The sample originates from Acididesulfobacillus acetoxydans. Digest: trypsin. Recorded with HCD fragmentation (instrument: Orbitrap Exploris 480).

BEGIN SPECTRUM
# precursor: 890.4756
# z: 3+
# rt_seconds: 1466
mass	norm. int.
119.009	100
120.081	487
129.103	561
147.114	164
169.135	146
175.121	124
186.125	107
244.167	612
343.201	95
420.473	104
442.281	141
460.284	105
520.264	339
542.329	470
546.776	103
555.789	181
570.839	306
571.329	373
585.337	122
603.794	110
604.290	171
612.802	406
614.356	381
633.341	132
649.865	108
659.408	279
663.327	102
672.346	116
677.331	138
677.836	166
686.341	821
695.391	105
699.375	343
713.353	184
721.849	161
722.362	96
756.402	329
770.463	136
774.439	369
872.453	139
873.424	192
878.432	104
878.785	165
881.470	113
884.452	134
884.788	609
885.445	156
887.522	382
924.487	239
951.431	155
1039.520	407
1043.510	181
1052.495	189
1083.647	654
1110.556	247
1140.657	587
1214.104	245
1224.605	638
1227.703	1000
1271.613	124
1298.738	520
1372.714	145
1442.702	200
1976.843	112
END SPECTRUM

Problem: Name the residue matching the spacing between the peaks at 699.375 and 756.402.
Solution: Between the peaks lies a gap of 57.027, matching glycine (G), for which the residue mass is 57.021.

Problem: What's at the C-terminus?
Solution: Lysine, symbol K.

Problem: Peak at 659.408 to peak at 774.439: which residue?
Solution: For a gap of 115.031, the match is aspartate (D), with residue mass 115.027.

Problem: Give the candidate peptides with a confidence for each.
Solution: TRALEQGPADANFASGPVIDAKALEK [secure]

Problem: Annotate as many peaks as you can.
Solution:
y1 147.114
y4 460.284
y6 659.408
y7 774.439
y8 887.522
y10 1083.647
y10^2 542.329
y11 1140.657
y11^2 570.839
y12 1227.703
y12^2 614.356
y13 1298.738
y13^2 649.865
b4 442.281
b5 571.329
b6 699.375
b7 756.402
b9 924.487
b10 1039.520
b10^2 520.264
b11 1110.556
b11^2 555.789
b12 1224.605
b12^2 612.802
b13^2 686.341
b14 1442.702
b14^2 721.849
y1-18 129.103
b11-18^2 546.776
b12-18^2 603.794
b12-17^2 604.290
b13-18^2 677.331
b13-17^2 677.836
b14-17^2 713.353
parent-18^3 884.452
parent-17^3 884.788
immonium F 120.081

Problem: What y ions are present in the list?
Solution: y1, y4, y6, y7, y8, y10, y11, y12 and y13.

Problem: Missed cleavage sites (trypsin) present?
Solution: Total missed: 2 (after R2 and K22).

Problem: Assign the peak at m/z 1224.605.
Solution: m/z 1224.605 is assigned as b12, that is, the first 12 residues (TRALEQGPADAN), charge 1+.

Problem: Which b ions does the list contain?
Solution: b4, b5, b6, b7, b9, b10, b11, b12, b13 and b14.